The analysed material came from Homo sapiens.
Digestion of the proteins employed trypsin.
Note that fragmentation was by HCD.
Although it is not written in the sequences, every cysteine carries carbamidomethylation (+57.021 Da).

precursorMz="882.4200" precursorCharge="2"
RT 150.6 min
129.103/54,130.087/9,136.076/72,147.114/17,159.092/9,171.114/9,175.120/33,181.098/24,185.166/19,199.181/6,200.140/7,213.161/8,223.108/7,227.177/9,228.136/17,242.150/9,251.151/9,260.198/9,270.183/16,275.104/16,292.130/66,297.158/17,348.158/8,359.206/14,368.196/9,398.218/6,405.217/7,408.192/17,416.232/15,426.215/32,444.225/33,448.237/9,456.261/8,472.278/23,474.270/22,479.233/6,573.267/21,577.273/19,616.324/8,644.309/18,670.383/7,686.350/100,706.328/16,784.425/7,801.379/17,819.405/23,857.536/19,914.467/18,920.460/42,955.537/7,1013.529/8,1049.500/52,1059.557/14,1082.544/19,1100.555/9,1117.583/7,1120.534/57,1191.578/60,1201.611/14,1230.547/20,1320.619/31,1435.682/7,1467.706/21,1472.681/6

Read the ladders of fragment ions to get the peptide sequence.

The precursor, m/z 882.4200 with charge state 2+, has neutral mass 1762.825 Da.

From the C-terminus, the y series, with water plus one proton (19.018) as its origin:
y1 175.120: +156.102 = R
y ion 448.237: +273.117 = a mass that would fit C(+57.02) + L/I, or S + W
y ion 577.273: +129.036 = E
y ion 706.328: +129.055 = E
y ion 819.405: +113.077 = L/I
y ion 920.460: +101.055 = T
y ion 1049.500: +129.040 = E
y ion 1120.534: +71.034 = A
y ion 1191.578: +71.044 = A
y ion 1320.619: +129.041 = E
y ion 1467.706: +147.087 = F
Gap between the last y ion and the whole peptide (MH+): 296.13 = a gap (residues unknown)

b series, N-terminal end first, starting from the mass of a proton (1.007):
b ion 297.158: +296.151 = a gap (residues unknown)
b ion 444.225: +147.067 = F
b ion 573.267: +129.042 = E
b ion 644.309: +71.042 = A

Partial sequence: <gap 296.151>FEAAETLEE<gap 273.117>R. Read L as L or I.

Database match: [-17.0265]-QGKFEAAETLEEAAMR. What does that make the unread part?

296.151 Da is [-17.0265]-QGK, whose residues add up to 296.148.
273.117 Da is AAM, whose residues add up to 273.115.
Total: 1762.820 Da calculated, 1762.825 Da from the precursor.

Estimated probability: 0.99
Peaks accounted for: [(1191.578, "y11"), (1120.534, "y10"), (1049.500, "y9"), (920.460, "y8"), (175.120, "y1"), (444.225, "b4"), (426.215, "b4-H2O"), (1320.619, "y12"), (819.405, "y7"), (573.267, "b5"), (1467.706, "y13"), (577.273, "y5"), (644.309, "b6"), (297.158, "b3"), (706.328, "y6"), (416.232, "a4"), (448.237, "y4"), (348.158, "int(FEA)"), (405.217, "int(KFE)")]